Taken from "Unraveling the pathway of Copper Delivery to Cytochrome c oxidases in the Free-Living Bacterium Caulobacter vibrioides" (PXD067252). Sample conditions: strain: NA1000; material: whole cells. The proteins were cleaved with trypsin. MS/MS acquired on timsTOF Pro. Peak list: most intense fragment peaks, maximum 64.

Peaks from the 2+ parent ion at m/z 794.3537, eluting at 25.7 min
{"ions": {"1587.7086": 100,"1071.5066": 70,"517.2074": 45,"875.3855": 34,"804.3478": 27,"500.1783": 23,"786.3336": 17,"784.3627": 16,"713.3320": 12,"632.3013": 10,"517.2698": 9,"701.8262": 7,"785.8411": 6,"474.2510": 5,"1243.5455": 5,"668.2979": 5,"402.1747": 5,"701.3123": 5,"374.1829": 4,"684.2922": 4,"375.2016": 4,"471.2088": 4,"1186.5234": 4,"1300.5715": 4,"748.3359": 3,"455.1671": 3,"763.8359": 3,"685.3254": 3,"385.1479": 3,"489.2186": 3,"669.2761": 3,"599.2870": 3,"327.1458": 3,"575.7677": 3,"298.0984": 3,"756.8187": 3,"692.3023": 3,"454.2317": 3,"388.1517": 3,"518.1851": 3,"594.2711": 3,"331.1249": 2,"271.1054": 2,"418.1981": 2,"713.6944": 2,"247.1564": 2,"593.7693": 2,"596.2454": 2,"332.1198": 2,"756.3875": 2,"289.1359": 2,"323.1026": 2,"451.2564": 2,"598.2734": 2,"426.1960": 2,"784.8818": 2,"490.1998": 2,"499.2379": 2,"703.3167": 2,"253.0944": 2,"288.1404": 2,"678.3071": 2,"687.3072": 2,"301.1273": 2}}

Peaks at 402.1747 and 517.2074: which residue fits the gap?
The residue matching the gap of 115.0327 is aspartate (D), residue mass 115.0269.

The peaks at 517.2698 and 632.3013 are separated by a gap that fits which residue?
Taking the difference yields 115.0315, in agreement with aspartate (D), residue mass 115.0269.

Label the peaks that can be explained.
[(375.2016, "y3"), (517.2698, "y5"), (632.3013, "y6"), (804.3478, "y8"), (875.3855, "y9"), (1071.5066, "y11"), (1186.5234, "y12"), (593.7693, "y12²⁺"), (1243.5455, "y13"), (1300.5715, "y14"), (701.3123, "y15²⁺"), (402.1747, "b4"), (517.2074, "b5"), (713.3320, "b7"), (784.3627, "b8"), (786.3336, "y8-H2O"), (692.3023, "y15-H2O²⁺"), (327.1458, "b3-H2O"), (596.2454, "b6-H2O"), (374.1829, "a4"), (685.3254, "a7"), (785.8411, "precursor-NH3²⁺"), (1587.7086, "precursor"), (331.1249, "internal TGGD"), (594.2711, "y12²⁺ iso1")]

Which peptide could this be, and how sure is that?
WTGGDPVAGDDAAEAR 99%

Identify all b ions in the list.
b4, b5, b7 and b8.